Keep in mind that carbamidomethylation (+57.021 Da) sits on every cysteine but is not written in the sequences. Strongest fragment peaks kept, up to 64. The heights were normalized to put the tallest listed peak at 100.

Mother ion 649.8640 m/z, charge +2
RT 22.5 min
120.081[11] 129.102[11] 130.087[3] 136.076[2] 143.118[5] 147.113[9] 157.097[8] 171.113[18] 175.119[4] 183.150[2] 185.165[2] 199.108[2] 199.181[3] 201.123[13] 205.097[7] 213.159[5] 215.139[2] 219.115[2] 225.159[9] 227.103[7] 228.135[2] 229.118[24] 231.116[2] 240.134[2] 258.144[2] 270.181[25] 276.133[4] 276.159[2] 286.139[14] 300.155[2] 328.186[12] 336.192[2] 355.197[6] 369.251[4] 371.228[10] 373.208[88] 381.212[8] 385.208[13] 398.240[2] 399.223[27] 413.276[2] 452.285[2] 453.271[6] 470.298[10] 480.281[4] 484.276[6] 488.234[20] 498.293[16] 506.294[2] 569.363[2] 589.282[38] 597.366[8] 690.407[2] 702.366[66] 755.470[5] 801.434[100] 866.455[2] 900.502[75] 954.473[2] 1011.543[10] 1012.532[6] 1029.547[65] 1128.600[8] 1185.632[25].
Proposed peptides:
* LGVQ[Deamidated]VVITDPEK | confident, 99%
PTMs: deamidation on Q4 | Formula: C58H99N13O20 | Monoisotopic mass: 1297.7129 Da | Error: +0.4 ppm | Bonds covered: 10 of 11 | Species: Homo sapiens | Residues whose order the peaks leave open: P10-E11
Matched peaks: 147.11 y1+; 373.21 y3+; 488.23 y4+; 589.28 y5+; 702.37 y6+; 801.43 y7+; 900.50 y8+; 1029.55 y9+; 1185.63 y11+; 171.11 b2+; 270.18 b3+; 399.22 b4+; 498.29 b5+; 597.37 b6+; 129.10 y1-H2O+; 130.09 y1-NH3+; 258.14 y2-H2O+; 355.20 y3-H2O+; 1011.54 y9-H2O+; 381.21 b4-H2O+; 480.28 b5-H2O+; 143.12 a2+; 371.23 a4+; 470.30 a5+; 569.36 a6+; 157.10 int GV; 185.17 int VI-CO; 199.11 int PE-CO; 201.12 int VQ[Deamidated]-CO; 213.16 int VI; 215.14 int IT; 227.10 int PE; 229.12 int VQ[Deamidated]; 286.14 int GVQ[Deamidated]; 328.19 int VQ[Deamidated]V; 385.21 int GVQ[Deamidated]V; 413.28 int VVIT

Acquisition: The sample under study is from Homo sapiens. Protein cleavage by trypsin. Fragmentation technique: HCD.